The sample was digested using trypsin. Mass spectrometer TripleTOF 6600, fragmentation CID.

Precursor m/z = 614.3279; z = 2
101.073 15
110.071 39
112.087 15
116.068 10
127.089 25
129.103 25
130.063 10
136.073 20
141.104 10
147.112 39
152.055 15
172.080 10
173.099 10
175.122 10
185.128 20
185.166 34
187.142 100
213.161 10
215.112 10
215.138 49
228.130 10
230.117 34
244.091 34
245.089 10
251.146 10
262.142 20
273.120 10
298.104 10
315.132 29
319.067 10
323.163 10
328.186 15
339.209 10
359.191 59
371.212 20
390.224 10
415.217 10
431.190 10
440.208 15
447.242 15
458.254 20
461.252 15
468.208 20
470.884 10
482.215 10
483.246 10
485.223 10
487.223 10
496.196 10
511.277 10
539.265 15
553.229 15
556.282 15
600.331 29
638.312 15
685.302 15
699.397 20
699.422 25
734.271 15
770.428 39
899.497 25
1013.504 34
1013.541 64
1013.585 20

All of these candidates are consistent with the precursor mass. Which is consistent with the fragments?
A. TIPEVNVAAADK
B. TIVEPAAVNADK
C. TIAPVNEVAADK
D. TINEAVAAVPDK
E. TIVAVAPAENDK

TINEAVAAVPDK, candidate D.

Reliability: 90%
Fragment annotation: 147.112 (y1), 262.142 (y2), 359.191 (y3), 458.254 (y4), 600.331 (y6), 699.397 (y7), 770.428 (y8), 899.497 (y9), 1013.541 (y10), 215.138 (b2), 129.103 (y1-H2O), 511.277 (y5-H2O), 440.208 (b4-H2O), 187.142 (a2)